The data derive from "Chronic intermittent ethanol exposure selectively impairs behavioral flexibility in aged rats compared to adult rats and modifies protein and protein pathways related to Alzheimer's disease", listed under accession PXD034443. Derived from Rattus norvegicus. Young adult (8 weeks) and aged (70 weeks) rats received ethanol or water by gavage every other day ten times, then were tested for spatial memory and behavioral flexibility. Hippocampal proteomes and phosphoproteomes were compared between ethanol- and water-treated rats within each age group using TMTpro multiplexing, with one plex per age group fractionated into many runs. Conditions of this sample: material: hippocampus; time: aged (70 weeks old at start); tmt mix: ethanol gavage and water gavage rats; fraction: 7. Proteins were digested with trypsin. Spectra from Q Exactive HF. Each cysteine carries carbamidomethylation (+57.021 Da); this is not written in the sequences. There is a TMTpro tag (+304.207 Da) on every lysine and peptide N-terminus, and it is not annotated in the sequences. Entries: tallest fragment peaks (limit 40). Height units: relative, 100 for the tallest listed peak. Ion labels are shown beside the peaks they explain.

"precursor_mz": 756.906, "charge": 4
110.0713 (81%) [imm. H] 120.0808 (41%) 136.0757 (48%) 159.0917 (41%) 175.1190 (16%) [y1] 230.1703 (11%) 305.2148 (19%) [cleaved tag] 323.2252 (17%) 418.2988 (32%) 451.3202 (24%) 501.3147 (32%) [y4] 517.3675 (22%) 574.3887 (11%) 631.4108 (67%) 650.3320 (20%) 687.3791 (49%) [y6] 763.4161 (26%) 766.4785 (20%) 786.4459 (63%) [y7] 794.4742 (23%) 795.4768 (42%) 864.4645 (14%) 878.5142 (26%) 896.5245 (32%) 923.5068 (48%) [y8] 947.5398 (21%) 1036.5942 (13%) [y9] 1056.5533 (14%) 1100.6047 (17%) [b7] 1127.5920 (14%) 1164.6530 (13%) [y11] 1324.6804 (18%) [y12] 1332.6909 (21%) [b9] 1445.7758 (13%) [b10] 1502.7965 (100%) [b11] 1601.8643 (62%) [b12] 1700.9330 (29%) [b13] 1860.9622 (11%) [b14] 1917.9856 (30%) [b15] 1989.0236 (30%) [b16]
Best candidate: VQAERPDTMLGVVCGALHVADVNLR
Assignment confidence: firm
Modified residues: only the fixed ones
Molecular formula: C123[13C]7H219N37[15N]2O39S2
Matched intensity: 54%
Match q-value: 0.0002
Source protein: Acetyl-CoA carboxylase 1 (Acaca, P11497)
Species: Rattus norvegicus
Precursor neutral mass: 3023.595 Da
Residues whose order the peaks leave open: V1-D7, T8-M9, A20-D21, V22-L24